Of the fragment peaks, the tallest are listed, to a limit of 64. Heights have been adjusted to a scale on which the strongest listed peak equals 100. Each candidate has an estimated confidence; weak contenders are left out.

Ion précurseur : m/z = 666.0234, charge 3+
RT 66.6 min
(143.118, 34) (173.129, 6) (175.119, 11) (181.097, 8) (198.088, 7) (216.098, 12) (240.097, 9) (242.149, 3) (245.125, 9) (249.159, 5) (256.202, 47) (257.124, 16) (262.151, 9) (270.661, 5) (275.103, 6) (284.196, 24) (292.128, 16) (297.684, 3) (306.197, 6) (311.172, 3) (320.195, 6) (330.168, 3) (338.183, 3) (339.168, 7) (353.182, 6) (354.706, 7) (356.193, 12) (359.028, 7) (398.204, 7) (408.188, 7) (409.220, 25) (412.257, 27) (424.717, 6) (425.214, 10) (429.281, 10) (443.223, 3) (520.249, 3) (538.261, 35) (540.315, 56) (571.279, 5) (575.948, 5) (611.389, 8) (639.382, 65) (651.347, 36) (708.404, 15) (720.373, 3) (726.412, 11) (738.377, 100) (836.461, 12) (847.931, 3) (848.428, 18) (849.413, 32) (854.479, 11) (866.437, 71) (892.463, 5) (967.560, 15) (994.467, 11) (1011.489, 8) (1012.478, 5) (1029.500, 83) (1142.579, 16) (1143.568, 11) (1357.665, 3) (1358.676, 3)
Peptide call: (cam)-LLQQVSQIYQSIEFSR
Conf.: moderate
Other contenders: none found
Fragment ions: 143.118: a1, 175.119: y1, 198.088: SQ-H2O internal, 216.098: SQ internal, 242.149: LQ internal, 245.125: y2-NH3, 256.202: a2, 257.124: QQ internal, 262.151: y2, 284.196: b2, 292.128: YQ internal, 330.168: SIE internal, 356.193: QQV internal, 409.220: y3, 412.257: b3, 424.717: y7-H2O 2+, 443.223: QQVS internal, 520.249: y4-H2O, 538.261: y4, 540.315: b4, 611.389: a5, 639.382: b5, 651.347: y5, 708.404: b6-H2O, 720.373: y6-H2O, 726.412: b6, 738.377: y6, 836.461: b7-H2O, 847.931: y14-H2O 2+, 848.428: y7-H2O, 849.413: y7-NH3, 854.479: b7, 866.437: y7, 967.560: b8, 1011.489: y8-H2O, 1012.478: y8-NH3, 1029.500: y8, 1142.579: y9, 1357.665: y11, 1358.676: y11 M+1

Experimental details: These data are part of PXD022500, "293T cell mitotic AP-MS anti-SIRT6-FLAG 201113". The sample comes from Homo sapiens. Sample details: strain: HEK293T; material: cells; treatment: paclitaxel (mitotic arrest); time: mitosis; medium: DMEM with 10% fetal bovine serum; extract: anti-FLAG immunoprecipitation, in-gel digest. Protein cleavage by trypsin. Acquisition details: instrument Q Exactive HF, fragmentation HCD.